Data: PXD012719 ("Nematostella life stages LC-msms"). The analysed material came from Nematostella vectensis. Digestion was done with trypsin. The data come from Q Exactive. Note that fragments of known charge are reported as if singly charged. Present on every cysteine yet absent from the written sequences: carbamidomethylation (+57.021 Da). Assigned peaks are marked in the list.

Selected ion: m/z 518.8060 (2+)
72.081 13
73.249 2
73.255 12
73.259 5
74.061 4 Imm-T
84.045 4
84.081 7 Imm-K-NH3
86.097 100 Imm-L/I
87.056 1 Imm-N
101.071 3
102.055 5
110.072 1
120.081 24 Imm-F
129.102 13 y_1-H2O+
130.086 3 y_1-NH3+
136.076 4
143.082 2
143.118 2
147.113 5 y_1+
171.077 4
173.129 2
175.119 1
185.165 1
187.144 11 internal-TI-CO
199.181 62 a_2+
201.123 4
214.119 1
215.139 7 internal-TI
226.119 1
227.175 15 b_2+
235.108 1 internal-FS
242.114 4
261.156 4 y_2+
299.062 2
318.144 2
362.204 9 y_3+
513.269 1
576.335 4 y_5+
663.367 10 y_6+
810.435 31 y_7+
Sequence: LIFSTITNK (0.99)
Molecular formula: C48H81N11O14; Theoretical neutral mass: 1035.5964 Da; Mass error: +1.0 ppm; Share of listed intensity explained: 80%; Backbone bonds with an ion: 6 of 8; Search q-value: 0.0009; Stretches of unproven order: T5-I6